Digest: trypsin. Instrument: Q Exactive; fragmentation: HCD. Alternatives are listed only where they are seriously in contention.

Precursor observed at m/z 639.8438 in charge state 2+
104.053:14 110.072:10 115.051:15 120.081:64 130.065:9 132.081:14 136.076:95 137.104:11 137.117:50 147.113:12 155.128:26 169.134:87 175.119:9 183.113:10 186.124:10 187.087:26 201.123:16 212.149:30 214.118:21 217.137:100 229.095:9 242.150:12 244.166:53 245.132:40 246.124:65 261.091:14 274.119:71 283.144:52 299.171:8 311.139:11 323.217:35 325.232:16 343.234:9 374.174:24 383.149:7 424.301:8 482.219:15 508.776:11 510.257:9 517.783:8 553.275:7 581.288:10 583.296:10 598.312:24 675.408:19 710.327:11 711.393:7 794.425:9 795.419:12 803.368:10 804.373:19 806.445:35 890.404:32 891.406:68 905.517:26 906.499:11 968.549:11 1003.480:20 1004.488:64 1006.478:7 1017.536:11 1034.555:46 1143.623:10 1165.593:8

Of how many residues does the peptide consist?
Peptide length = 11 residues.

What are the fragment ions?
y_1 (155.13) | y_2 (212.15) | y_3 (325.23) | y_4 (424.30) | y_6 (675.41) | y_7 (806.45) | y_8 (905.52) | y_9 (1034.56) | y_9^2 (517.78) | y_10 (1165.59) | y_10^2 (583.30) | b_2 (245.13) | b_3 (374.17) | y_1-18 (137.12) | y_9-17 (1017.54) | y_9-18^2 (508.78) | a_2 (217.14) | int MNH (383.15) | int VMNH (482.22) | immonium M (104.05) | immonium H (110.07)

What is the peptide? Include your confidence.
1) LMEVMNHVLGK(+8) | 0.99

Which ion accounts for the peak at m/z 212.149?
m/z 212.149 is due to y_2, that is, the last 2 residues (GK), charge 1+.